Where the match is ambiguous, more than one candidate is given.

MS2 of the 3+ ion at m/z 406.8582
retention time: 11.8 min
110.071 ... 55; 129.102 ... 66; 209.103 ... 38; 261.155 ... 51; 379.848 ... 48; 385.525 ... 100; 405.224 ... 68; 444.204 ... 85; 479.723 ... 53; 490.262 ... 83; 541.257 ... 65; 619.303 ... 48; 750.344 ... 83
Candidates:
* M[Oxidation]LAHMETQNK (secure)
Error: -0.4 ppm | Intensity explained: 87% | Backbone bonds with an ion: 6 of 9 | Precursor neutral mass: 1217.553 Da | Peptide ends: one end was not made by the enzyme | Residues the ladder does not order: M1-L2, T7-Q8, N9-K10
Annotation:
110.071 ... 55 = immonium H; 129.102 ... 66 = y1-H2O; 209.103 ... 38 = AH internal; 261.155 ... 51 = y2; 379.848 ... 48 = ?; 385.525 ... 100 = precursor-CH4SO^3+; 405.224 ... 68 = b4-CH4SO; 444.204 ... 85 = y7^2+; 479.723 ... 53 = y8^2+; 490.262 ... 83 = y4; 541.257 ... 65 = ?; 619.303 ... 48 = y5; 750.344 ... 83 = y6

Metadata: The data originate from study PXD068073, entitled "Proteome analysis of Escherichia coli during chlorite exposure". The sample under study is from Escherichia coli. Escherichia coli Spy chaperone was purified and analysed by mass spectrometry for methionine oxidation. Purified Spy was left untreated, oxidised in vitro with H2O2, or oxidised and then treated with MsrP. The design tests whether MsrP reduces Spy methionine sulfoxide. enzyme=trypsin. Run on Orbitrap Astral.